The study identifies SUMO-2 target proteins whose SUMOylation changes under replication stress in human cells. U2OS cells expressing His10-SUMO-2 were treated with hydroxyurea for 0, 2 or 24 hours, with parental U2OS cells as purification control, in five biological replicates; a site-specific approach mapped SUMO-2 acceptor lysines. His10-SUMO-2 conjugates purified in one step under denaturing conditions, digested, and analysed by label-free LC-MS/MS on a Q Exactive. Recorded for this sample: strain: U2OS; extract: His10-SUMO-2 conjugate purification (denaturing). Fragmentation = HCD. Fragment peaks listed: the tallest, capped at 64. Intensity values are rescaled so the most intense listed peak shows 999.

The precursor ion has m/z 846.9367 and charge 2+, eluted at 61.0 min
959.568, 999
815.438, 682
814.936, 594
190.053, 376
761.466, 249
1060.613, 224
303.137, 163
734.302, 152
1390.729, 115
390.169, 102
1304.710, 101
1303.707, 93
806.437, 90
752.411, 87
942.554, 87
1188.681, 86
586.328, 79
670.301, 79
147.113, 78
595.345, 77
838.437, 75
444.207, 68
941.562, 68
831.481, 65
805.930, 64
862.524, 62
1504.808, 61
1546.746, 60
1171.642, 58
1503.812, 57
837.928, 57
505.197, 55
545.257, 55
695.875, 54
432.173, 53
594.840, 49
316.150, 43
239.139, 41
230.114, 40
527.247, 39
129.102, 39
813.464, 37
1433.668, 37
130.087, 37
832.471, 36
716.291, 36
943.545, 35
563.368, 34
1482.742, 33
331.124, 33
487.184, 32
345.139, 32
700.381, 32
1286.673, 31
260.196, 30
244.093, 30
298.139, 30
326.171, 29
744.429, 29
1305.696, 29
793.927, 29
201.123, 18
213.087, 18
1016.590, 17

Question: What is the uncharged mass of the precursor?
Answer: Take the m/z, subtract 1.00728, multiply what remains by 2, and you get 1691.859 Da.

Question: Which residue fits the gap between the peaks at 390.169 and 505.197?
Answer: Subtraction gives 115.028, which matches the residue mass of aspartate (D) (115.027).

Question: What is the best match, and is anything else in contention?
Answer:
1. [Acetyl]-M[Oxidation]LSDQTPTPTRFLK	99%

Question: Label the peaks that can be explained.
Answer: y1-H2O 129.102; y1-NH3 130.087; y1 147.113; b1 190.053; LS internal 201.123; QT internal 230.114; b2-CH4SO 239.139; DQ internal 244.093; y2 260.196; LSD-H2O internal 298.139; b2 303.137; LSD internal 316.150; b3-CH4SO 326.171; SDQ internal 331.124; DQT internal 345.139; b3 390.169; SDQT internal 432.173; LSDQ internal 444.207; b4-H2O 487.184; b4 505.197; y4 563.368; y10-NH3++ 586.328; y10++ 594.840; b6-CH4SO 670.301; y12++ 695.875; PTPTRF internal 700.381; b6-H2O 716.291; b6 734.302; y13++ 752.411; y6 761.466; precursor-CH4SO++ 814.936; precursor-CH4SO++ iso1 815.438; precursor-H2O++ 837.928; precursor-H2O++ iso1 838.437; y8-H2O 941.562; y8 959.568; y9 1060.613; y10-NH3 1171.642; y10 1188.681; y11-NH3 1286.673; y11 1303.707; y11 iso1 1304.710; y12 1390.729; b12 1433.668; y13 1503.812; y13 iso1 1504.808; b13 1546.746

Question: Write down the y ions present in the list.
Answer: y1, y2, y4, y6, y8, y9, y10, y11, y12 and y13.